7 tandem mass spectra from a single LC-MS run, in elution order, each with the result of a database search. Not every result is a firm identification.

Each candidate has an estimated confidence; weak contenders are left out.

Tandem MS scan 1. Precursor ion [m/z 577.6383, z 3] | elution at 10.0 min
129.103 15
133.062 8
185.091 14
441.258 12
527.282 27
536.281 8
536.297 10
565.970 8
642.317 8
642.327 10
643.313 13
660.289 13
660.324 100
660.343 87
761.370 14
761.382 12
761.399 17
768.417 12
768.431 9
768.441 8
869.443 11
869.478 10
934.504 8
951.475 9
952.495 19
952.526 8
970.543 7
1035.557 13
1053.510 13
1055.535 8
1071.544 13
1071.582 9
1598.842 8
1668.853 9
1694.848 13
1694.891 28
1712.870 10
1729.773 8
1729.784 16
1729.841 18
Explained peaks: 133.062 (y(1) +N), 660.324 (y(6)), 761.382 (y(7) +T), 185.091 (b(2) +SP), 768.431 (b(8)), 869.478 (b(9) +T), 970.543 (b(10) +T), 1071.582 (b(11) +T), 536.281 (b(11)++), 1598.842 (b(16)), 642.317 (y(6)-H2O), 643.313 (y(6)-NH3), 952.495 (b(10)-H2O), 527.282 (b(11)-H2O++)
Best match: SPVKAGVETTTPSKQSN - 0.90
Formula: C72H123N21O28 | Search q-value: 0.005 | Observed mass: 1729.893 Da

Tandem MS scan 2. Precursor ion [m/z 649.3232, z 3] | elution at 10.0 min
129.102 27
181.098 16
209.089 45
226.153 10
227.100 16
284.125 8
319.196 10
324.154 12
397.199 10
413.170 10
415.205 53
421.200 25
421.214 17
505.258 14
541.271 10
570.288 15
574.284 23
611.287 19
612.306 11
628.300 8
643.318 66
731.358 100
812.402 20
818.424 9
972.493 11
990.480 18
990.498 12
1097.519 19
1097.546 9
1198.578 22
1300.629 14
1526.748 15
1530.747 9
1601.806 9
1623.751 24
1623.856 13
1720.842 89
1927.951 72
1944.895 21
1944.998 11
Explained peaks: 319.196 (y(3) +KAT), 505.258 (y(5) +GE), 731.358 (y(7) +PE), 1300.629 (y(13)), 1526.748 (y(15) +PE), 1623.751 (y(16) +P), 812.402 (y(16)++), 1720.842 (y(17) +P), 574.284 (y(17)+++), 209.089 (b(2)-NH3), 628.300 (b(6)-H2O), 1097.519 (b(11)-NH3), 1198.578 (b(12)-NH3), 643.318 (precursor-H2O+++), 226.153 (int(PK)), 227.100 (int(PE)), 284.125 (int(PEG)), 324.154 (int(PPE)), 413.170 (int(PEGE)), 421.214 (int(PPPE)), 570.288 (int(PKGDAT)), 612.306 (int(PEGEKA))
Best match: QPPPPEPKGDATPEGEKAT - 0.90
Formula: C84H132N22O31 | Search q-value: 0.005 | Observed mass: 1944.948 Da

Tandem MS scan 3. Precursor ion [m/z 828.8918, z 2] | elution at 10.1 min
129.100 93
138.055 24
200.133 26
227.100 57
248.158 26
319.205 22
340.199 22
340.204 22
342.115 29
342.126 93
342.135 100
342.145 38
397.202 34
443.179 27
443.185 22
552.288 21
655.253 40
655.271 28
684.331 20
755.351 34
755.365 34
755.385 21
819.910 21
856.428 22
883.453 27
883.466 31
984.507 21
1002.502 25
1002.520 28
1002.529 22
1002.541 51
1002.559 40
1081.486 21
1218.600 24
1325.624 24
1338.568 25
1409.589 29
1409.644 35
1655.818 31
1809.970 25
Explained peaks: 248.158 (y(2) +KT), 319.205 (y(3) +A), 1002.520 (y(10)), 552.288 (y(11)++ +T), 1218.600 (y(12) +D), 655.253 (b(6)), 1081.486 (b(10)), 1338.568 (b(13) +GAE), 1409.644 (b(14) +A), 984.507 (y(10)-H2O), 819.910 (precursor-H2O++), 340.199 (int(PNK)), 342.126 (int(PED)), 443.179 (int(TPED))
Best match: (pyro)-QTPEDTPNKSGAEAKT - 0.90
Formula: C68H109N19O29 | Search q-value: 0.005 | Observed mass: 1655.769 Da

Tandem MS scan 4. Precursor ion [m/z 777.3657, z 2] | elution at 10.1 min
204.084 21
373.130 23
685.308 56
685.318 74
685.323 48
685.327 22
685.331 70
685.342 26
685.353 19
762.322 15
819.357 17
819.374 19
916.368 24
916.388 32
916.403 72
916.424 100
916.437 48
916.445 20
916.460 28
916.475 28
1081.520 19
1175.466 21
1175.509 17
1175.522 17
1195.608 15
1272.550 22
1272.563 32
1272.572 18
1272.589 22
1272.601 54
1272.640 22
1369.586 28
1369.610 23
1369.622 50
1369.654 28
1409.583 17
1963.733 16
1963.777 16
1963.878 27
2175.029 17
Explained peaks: 762.322 (y(8)), 819.357 (y(9) +G), 916.403 (y(10) +P), 1175.522 (y(13) +STA), 1272.589 (y(14) +P), 1369.622 (y(15) +P), 685.323 (y(15)++)
Best match: PSPPSTAPGGSGAGEER - 0.90
Formula: C63H100N20O26 | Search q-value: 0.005 | Observed mass: 1552.717 Da

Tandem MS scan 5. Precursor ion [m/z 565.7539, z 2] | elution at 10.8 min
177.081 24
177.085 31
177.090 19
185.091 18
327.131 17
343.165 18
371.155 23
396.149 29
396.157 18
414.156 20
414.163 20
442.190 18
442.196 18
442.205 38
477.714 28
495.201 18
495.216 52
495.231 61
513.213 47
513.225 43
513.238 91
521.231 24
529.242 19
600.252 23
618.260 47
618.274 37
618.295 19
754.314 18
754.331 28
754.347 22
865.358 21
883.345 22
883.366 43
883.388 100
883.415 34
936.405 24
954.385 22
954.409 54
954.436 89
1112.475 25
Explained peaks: 177.085 (y(2) +SA), 521.231 (y(6)), 618.274 (y(7) +P), 327.131 (b(4)), 414.163 (b(5) +S), 513.225 (b(6) +V), 754.331 (b(9) +PSG), 883.388 (b(10) +E), 954.409 (b(11) +A), 600.252 (y(7)-H2O), 396.149 (b(5)-H2O), 495.216 (b(6)-H2O), 865.358 (b(10)-H2O), 936.405 (b(11)-H2O), 185.091 (a(2)), 371.155 (int(PSGE)), 442.196 (int(PSGEA))
Best match: DPGGSVPSGEASA - 0.99
Formula: C45H71N13O21 | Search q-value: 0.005 | Observed mass: 1129.493 Da

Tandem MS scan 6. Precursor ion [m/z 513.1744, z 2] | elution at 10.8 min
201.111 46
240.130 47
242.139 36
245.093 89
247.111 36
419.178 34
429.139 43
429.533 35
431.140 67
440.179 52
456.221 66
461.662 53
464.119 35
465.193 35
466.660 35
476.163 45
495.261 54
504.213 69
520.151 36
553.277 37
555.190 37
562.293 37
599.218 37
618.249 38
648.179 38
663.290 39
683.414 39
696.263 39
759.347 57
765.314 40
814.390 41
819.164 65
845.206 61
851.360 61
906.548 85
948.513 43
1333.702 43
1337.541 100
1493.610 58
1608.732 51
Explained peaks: none made
Best match: unidentified
Observed mass: 1024.334 Da

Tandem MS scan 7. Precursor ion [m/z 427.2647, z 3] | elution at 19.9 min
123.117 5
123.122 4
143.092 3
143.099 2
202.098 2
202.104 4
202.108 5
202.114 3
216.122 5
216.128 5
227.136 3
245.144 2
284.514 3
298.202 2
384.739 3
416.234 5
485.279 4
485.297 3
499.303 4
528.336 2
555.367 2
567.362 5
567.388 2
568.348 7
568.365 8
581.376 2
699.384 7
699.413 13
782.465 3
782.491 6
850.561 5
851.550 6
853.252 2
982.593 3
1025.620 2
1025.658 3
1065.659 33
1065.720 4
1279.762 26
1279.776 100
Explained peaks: none made
Best match: no reliable match
Observed mass: 1278.772 Da

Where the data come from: The sample material stems from Homo sapiens. Sample conditions: run type: fraction series; strain: IHW09031; material: HLA-homozygous B lymphoblastoid cells; medium: RPMI with 15% fetal bovine serum and sodium pyruvate; extract: HLA-DQ-bound peptides (SPVL3 antibody affinity eluate); fraction: RP-HPLC fraction 14. Which protease was used? None; the peptides were measured undigested. Mass spectrometer: TripleTOF 5600.